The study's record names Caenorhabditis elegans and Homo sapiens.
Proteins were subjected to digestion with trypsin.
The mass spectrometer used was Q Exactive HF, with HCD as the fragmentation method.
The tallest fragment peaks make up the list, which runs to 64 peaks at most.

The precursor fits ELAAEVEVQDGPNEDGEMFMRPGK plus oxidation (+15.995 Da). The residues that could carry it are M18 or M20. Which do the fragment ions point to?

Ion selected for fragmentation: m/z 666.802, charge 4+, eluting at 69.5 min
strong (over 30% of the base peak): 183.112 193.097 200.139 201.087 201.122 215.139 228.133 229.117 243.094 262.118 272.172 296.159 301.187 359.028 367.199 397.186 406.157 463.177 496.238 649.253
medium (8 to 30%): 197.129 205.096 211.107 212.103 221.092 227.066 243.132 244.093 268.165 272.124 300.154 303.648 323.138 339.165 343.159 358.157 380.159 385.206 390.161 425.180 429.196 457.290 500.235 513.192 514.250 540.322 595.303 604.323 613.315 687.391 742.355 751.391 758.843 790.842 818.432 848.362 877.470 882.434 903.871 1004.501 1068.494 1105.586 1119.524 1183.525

For y5 at 604.323 and y6 at 751.391, M20 gives a match and placement on M18 gives none. The modified site is M20, giving ELAAEVEVQDGPNEDGEMFM[Oxidation]RPGK.

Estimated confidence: 98%
Interpreted peaks:
215.14	a2
243.13	b2
272.12	internal-AAE
296.16	b3-H2O
300.15	internal-AEV
301.19	y3
343.16	internal-VQD
358.16	internal-EVE
367.20	b4-H2O
385.21	b4
429.20	internal-AEVE
457.29	y4
496.24	b5-H2O
513.19	internal-PNEDG
514.25	b5
540.32	y5-CH4SO
595.30	b6-H2O
604.32	y5
613.32	b6
687.39	y6-CH4SO
742.36	b7
751.39	y6
758.84	y14-CH4SO 2+
790.84	y14 2+
818.43	y7-CH4SO
848.36	y15 2+
882.43	y7
903.87	y16-NH3 2+
1004.50	y9-CH4SO
1068.49	y9
1119.52	y10-CH4SO
1183.53	y10